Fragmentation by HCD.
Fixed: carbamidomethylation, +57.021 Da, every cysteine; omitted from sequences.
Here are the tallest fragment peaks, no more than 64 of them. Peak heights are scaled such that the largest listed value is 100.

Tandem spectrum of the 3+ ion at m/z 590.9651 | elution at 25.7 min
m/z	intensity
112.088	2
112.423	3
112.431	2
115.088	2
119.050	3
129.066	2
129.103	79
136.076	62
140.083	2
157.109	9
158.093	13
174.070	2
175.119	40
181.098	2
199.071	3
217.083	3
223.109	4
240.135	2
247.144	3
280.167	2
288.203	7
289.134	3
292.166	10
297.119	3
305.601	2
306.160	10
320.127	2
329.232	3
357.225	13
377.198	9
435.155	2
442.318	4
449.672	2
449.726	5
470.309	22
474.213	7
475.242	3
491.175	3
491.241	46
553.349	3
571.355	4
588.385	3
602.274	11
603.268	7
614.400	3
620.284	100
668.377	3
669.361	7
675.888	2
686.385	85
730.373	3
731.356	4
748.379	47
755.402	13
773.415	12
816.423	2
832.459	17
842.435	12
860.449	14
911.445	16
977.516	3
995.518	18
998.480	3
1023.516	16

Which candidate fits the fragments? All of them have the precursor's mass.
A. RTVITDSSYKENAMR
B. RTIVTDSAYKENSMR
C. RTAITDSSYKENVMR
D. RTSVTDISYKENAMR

Pick A, RTVITDSSYKENAMR. Count the b and y ions that match: 15 for A, 7 for B, 2 for C and 11 for D.

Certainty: confident, 99%
Ion assignments: 175.12 (y1), 306.16 (y2), 377.20 (y3), 491.24 (y4), 620.28 (y5), 748.38 (y6), 911.45 (y7), 998.48 (y8), 357.23 (b3), 470.31 (b4), 571.36 (b5), 686.39 (b6), 773.42 (b7), 860.45 (b8), 1023.52 (b9), 157.11 (y1-18), 158.09 (y1-17), 289.13 (y2-17), 474.21 (y4-17), 602.27 (y5-18), 730.37 (y6-18), 731.36 (y6-17), 553.35 (b5-18), 668.38 (b6-18), 669.36 (b6-17), 755.40 (b7-18), 842.44 (b8-18), 329.23 (a3), 442.32 (a4), 832.46 (a8), 995.52 (a9), 199.07 (internal TD-18), 217.08 (internal TD), 292.17 (internal YK), 112.09 (Imm-R-17), 136.08 (Imm-Y)